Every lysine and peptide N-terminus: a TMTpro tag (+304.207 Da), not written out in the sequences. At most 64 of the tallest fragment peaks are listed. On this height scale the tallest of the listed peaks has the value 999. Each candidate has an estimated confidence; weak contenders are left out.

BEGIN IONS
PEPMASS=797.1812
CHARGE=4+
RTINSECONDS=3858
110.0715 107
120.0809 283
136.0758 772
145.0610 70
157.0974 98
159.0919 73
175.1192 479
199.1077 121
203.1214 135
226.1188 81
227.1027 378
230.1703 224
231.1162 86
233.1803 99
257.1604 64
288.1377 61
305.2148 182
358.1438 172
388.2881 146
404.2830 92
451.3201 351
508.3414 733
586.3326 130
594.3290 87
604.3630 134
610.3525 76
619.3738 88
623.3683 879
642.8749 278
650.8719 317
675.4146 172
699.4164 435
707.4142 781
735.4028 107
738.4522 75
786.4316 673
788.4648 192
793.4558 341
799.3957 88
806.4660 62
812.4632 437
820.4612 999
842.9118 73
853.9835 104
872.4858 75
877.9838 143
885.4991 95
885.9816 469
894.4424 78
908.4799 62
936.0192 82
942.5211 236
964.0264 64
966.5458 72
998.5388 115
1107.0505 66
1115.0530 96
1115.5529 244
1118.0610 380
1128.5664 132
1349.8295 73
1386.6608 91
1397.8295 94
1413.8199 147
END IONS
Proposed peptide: THLRDM(ox)IILPEMVGSMVGVYN(deam)GK [70%] or THLRDMIILPEM(ox)VGSMVGVYN(deam)GK [25%]
Protein: Small ribosomal subunit protein uS19 (RPS15, P62841) | Organism: Homo sapiens
Fragment annotation under the best match:
110.07  imm(H)
136.08  imm(Y)
145.06  int(GS)
157.10  int(VG)
199.11  int(PE-CO)
203.12  int(MV-CO)
227.10  int(PE)
231.12  int(MV)
288.14  int(MVG)
305.21  whole tag
358.14  int(PEM)
451.32  y1
508.34  y2
594.33  b7^2+
623.37  y3
650.87  b8^2+
707.41  b9^2+
786.43  y4
820.46  b11^2+
885.50  y5
885.98  b12^2+
942.52  y6
964.03  b14^2+
998.54  b15-H2O^2+
1349.83  b9-CH4SO
1413.82  b9

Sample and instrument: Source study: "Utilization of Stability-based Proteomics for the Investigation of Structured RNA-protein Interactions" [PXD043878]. Sample origin: Homo sapiens. Conditions of this sample: strain: LNCaP; material: nuclear lysate. The digesting enzyme was trypsin. MS/MS on Orbitrap Exploris 480, fragmentation by HCD.